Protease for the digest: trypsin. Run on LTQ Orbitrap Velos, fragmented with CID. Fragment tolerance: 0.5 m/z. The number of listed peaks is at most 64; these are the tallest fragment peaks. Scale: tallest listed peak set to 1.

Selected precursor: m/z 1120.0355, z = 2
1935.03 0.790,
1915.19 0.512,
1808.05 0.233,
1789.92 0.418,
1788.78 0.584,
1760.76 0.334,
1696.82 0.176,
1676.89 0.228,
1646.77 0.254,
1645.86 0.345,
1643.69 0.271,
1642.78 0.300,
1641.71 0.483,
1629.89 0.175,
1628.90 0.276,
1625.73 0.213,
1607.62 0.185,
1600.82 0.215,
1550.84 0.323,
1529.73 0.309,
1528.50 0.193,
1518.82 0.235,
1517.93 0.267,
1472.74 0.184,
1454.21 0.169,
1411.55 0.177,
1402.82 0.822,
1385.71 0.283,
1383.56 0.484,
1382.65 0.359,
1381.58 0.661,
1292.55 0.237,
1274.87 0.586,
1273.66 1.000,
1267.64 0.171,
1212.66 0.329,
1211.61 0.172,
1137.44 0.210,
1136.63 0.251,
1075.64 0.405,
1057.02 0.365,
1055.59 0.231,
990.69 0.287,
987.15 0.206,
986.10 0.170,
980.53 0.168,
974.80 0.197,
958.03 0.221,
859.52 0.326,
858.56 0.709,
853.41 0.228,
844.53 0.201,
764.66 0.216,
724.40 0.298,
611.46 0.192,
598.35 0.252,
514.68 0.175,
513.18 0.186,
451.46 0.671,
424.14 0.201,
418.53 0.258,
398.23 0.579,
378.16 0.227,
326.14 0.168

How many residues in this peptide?
Length: 17 residues.

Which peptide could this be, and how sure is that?
[+42.0106]-AGPGPGDQDEHYDFLFK[+304.2054]
P(correct): 99%
Other contenders: none found

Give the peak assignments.
ion	m/z
y_1	451.46
y_2	598.35
y_4	858.56
y_6	1136.63
y_7	1273.66
y_8	1402.82
y_9	1517.93
y_10	1645.86
y_11	1760.76
y_13²⁺	958.03
b_13	1381.58
b_14	1528.50
b_15	1641.71
b_16	1788.78
y_8-NH3	1385.71
y_10-NH3	1628.90
y_4 isotope	859.52
y_6 isotope	1137.44
b_13 isotope	1382.65
y_9 isotope	1518.82
y_10-NH3 isotope	1629.89
b_15 isotope	1642.78
y_10 isotope	1646.77
b_16 isotope	1789.92

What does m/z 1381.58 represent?
The ion observed at m/z 1381.58 is b_13. It represents the first 13 residues (AGPGPGDQDEHYD), charge 1+.

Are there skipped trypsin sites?
No missed sites.

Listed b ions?
b13, b14, b15 and b16.

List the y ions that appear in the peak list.
y1, y2, y4, y6, y7, y8, y9, y10, y11 and y13.